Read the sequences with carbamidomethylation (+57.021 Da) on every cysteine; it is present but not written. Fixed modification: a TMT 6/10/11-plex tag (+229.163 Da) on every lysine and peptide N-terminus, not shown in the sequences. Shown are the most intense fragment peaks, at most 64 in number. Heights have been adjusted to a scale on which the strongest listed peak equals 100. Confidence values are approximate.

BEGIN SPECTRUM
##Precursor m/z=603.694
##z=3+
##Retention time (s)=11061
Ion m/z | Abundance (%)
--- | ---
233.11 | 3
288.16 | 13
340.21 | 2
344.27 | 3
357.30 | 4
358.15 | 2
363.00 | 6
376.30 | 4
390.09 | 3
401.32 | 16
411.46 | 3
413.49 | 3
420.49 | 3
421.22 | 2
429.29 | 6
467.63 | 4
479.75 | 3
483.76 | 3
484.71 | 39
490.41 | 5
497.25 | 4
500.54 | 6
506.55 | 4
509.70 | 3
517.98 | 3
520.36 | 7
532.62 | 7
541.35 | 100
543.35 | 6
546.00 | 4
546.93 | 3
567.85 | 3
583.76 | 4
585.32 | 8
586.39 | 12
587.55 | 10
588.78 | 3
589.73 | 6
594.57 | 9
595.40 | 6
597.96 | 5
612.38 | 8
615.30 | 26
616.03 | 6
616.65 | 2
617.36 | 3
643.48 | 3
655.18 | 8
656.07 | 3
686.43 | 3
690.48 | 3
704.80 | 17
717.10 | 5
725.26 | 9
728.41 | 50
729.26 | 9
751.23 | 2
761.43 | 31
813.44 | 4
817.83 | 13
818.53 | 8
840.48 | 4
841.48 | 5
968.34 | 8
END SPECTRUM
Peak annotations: 288.16 y2, 401.32 y3, 615.30 y5, 728.41 y6, 841.48 y7, 497.25 b3, 612.38 b4, 725.26 b5, 840.48 b6, 968.34 b7, 484.71 b7(2+), 541.35 b8(2+), 655.18 b10(2+), 704.80 b11(2+), 761.43 b12(2+), 817.83 b13(2+), 729.26 y6 13C
Top hit: APVN[+0.9840]IDQLIDVILR
Conf.: 95%
PTMs: deamidation on N4 | Matched intensity: 63% | Cleavages seen: 11 of 13 | Protein match: Acetyl-CoA synthetase (PAPYR_1269, A0ABQ8UX06) | Location: 791-804 | Organism: Paratrimastix pyriformis | Observed mass: 1808.060 Da | Stretches of unproven order: A1-V3

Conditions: Biological source: Paratrimastix pyriformis. Conditions of this sample: material: cells; tmt channels: differential centrifugation subcellular fractions (LOPIT). The proteins had been digested by trypsin. Setup: Orbitrap Fusion, CID. The fragment scans are low resolution (about ±0.5 m/z).